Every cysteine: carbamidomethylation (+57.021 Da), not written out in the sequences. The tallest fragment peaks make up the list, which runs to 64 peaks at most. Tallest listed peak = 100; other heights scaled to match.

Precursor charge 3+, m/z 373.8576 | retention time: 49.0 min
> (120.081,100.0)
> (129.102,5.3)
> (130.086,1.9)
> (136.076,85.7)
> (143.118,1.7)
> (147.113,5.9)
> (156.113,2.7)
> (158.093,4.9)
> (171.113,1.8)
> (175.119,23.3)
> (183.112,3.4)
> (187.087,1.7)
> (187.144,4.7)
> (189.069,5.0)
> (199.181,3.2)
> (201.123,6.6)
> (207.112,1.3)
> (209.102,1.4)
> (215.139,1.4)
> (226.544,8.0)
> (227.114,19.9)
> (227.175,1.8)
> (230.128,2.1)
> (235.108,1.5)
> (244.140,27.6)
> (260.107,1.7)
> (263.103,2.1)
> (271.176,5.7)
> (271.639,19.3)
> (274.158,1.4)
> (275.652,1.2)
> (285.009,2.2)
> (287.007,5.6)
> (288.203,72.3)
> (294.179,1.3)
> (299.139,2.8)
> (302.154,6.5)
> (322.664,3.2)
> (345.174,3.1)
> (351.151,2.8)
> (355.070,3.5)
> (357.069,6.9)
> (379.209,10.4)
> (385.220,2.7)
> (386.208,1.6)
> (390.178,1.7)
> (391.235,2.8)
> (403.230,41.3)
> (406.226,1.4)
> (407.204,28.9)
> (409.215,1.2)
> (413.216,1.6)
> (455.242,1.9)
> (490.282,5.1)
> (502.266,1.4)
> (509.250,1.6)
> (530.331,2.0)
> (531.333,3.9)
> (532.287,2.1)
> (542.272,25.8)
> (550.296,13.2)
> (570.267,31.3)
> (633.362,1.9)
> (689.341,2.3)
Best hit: SRYYFDLR (0.99)
Mods: none
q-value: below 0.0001
Source protein: Serine-pyruvate aminotransferase/archaeal aspartate aminotransferase (Ferpe_0342, H9UAE0)
Organism: Fervidobacterium pennivorans
Order not fixed by the main ion series: S1-R2
Identified fragments: 120.081 is F immonium | 136.076 is Y immonium | 158.093 is y1-NH3 | 175.119 is y1 | 227.114 is b2-NH3 | 235.108 is int FD-CO | 244.140 is b2 | 263.103 is int FD | 271.176 is y2-NH3 | 275.652 is y4++ | 288.203 is y2 | 379.209 is a3 | 385.220 is y3-H2O | 390.178 is b3-NH3 | 403.230 is y3 | 407.204 is b3 | 532.287 is y4-H2O | 542.272 is a4 | 550.296 is y4 | 570.267 is b4

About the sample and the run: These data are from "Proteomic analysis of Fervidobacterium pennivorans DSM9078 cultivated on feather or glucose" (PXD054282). Taxonomy: Fervidobacterium pennivorans DSM 9078. Sample details: strain: DSM 9078; genome: CP003260. The digestion used trypsin. The peptides were measured on Orbitrap Exploris 480.